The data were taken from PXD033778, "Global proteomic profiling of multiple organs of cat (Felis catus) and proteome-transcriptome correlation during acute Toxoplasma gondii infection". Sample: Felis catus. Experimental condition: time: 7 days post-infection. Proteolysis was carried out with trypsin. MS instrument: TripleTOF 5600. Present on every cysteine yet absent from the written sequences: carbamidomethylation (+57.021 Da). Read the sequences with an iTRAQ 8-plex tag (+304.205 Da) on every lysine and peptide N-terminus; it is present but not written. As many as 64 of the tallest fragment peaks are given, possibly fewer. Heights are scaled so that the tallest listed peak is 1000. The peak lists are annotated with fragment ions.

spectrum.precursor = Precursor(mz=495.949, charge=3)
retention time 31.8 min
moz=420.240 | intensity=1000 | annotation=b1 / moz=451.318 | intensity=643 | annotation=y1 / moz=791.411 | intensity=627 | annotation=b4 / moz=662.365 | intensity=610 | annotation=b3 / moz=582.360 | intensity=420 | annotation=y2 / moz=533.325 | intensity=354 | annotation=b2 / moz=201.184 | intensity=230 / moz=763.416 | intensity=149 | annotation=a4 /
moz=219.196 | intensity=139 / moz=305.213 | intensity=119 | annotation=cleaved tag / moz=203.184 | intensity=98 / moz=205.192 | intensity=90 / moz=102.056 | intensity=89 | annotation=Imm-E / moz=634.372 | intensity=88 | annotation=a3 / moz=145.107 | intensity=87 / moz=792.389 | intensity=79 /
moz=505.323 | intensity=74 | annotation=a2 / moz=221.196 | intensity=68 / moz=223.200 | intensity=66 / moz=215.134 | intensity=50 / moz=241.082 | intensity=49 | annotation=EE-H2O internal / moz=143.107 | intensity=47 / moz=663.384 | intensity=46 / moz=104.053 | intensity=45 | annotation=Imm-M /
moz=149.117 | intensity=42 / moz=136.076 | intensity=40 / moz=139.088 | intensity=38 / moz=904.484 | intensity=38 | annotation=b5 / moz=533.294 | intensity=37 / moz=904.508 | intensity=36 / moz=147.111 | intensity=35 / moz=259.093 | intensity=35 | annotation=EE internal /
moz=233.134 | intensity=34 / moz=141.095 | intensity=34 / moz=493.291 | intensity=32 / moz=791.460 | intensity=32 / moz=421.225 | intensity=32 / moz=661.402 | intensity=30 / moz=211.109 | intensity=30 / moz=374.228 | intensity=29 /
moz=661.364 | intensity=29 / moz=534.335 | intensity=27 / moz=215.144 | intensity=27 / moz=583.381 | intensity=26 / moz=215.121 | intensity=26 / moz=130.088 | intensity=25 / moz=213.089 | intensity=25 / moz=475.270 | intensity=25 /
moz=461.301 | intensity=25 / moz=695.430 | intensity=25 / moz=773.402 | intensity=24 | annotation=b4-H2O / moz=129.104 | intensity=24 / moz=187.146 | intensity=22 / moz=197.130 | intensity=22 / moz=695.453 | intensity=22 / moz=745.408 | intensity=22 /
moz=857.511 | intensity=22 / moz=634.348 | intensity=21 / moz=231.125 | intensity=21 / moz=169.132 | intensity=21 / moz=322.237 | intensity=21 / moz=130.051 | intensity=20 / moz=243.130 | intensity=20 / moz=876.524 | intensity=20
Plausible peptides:
* DIEEIMK 60%
* DIEELMK 35%